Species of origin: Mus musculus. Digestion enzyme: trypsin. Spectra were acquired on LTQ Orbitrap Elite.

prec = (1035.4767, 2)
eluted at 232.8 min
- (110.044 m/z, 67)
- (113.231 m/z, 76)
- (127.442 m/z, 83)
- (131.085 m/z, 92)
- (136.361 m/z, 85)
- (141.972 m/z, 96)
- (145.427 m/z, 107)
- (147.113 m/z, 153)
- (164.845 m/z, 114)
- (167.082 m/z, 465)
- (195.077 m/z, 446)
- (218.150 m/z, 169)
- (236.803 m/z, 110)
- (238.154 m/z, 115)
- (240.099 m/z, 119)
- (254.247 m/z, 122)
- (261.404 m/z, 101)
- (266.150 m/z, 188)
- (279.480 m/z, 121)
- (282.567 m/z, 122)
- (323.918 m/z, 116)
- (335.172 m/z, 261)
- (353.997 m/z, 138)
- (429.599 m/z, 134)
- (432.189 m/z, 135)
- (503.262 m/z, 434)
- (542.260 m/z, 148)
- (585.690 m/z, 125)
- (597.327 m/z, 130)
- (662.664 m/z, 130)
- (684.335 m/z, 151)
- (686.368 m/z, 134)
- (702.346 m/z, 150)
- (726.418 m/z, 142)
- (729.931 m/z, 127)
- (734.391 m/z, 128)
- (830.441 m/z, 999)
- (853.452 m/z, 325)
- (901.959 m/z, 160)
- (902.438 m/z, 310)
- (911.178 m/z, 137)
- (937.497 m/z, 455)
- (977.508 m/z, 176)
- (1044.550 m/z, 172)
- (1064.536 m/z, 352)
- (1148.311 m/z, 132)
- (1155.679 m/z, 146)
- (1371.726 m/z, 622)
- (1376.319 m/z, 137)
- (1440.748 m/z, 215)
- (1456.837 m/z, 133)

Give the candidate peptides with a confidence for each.
VS(ph)PPAS(ph)PPISFPPAFEAAK (near certain, 99%)

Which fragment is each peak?
y(8) at 830.441, y(13) at 1371.726, y(10) at 1064.536, y(17)-H3PO4++ at 853.452, y(17)++ at 902.438, y(14)-H3PO4 at 1440.748, b(3)-H3PO4 at 266.150, y(9) at 977.508, y(2) at 218.150, y(1) at 147.113, int PPAFE at 542.260, y(13)++ at 686.368